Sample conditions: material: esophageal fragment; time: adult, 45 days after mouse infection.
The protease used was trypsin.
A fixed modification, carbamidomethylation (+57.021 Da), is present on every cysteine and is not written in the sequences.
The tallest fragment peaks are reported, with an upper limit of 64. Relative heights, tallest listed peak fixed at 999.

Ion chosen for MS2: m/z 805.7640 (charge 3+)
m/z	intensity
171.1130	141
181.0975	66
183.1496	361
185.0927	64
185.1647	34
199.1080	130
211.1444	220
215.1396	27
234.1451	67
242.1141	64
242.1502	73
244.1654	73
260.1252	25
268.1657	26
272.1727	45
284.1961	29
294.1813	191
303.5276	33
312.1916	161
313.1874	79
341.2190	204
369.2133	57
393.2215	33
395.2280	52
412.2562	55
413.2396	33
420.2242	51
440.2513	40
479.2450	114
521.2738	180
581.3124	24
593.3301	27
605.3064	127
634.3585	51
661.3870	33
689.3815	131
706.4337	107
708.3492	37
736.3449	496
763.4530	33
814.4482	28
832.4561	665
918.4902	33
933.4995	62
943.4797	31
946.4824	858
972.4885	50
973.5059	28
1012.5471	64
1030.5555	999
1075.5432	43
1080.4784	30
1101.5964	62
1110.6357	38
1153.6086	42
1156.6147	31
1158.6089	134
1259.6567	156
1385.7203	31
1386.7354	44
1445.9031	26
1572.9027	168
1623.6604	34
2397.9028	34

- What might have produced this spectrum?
  AGEPLHMPIPITGAPTPTITWSK 99%

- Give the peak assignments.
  {"internal-PT-28": 171.11, "internal-PT-18": 181.10, "internal-PL-28": 183.15, "internal-PT": 199.11, "internal-PL": 211.14, "internal-IT": 215.14, "y2": 234.15, "internal-PIT-18": 294.18, "internal-PIT": 312.19, "internal-PITG": 369.21, "internal-TPTI": 413.24, "y3": 420.22, "internal-PITGA": 440.25, "internal-PLHM": 479.25, "y4": 521.27, "b6": 605.31, "y5": 634.36, "internal-PLHMPI": 689.38, "a7": 708.35, "b7": 736.34, "y7-18": 814.45, "y7": 832.46, "a9": 918.49, "y8": 933.50, "b9": 946.48, "y9-18": 1012.55, "y9": 1030.56, "y10": 1101.60, "b11": 1156.61, "y11": 1158.61, "y12": 1259.66, "b14": 1385.72, "b14 iso1": 1386.74}

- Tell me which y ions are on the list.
  y2, y3, y4, y5, y7, y8, y9, y10, y11 and y12.

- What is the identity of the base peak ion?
  m/z 1030.5555 is labelled y9, which refers to the last 9 residues (PTPTITWSK), charge 1+.

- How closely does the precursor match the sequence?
  A theoretical m/z of 805.7629 puts the error at +1.4 ppm.

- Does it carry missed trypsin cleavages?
  Missed sites: 0.